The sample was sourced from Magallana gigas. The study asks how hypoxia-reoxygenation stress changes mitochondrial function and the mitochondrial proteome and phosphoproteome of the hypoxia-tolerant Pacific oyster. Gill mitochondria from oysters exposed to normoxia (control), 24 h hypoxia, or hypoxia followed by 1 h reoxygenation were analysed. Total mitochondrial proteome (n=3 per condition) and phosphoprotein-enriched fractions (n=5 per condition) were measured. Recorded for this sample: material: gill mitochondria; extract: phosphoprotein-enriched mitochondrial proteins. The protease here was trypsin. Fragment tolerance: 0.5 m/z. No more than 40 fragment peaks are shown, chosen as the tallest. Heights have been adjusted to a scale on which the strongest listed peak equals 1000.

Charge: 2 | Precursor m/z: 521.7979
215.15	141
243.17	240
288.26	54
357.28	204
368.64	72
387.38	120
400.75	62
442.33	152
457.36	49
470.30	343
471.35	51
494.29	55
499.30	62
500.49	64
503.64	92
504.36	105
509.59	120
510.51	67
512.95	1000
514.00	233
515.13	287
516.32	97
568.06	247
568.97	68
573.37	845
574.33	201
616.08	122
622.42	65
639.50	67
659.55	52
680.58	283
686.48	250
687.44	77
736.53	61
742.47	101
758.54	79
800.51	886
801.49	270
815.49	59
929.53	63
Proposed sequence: IENLGEVLR
Match confidence: 99%
Modified residues: none
Calculated mass: 1041.5819 Da
Explained intensity: 68%
Cleavages seen: 7 of 8
Protein: Transmembrane 9 superfamily member (A0A8W8J331)
Protein positions: 73-81
Organism: Magallana gigas
Measured neutral mass: 1041.581 Da
Order not fixed by the main ion series: L8-R9
What each peak is:
288.26: y2
387.38: y3
516.32: y4
573.37: y5
686.48: y6
800.51: y7
400.75: y7++
929.53: y8
243.17: b2
357.28: b3
470.30: b4
215.15: a2
442.33: a4
512.95: precursor-H2O++
471.35: b4 13C
574.33: y5 13C
687.44: y6 13C
801.49: y7 13C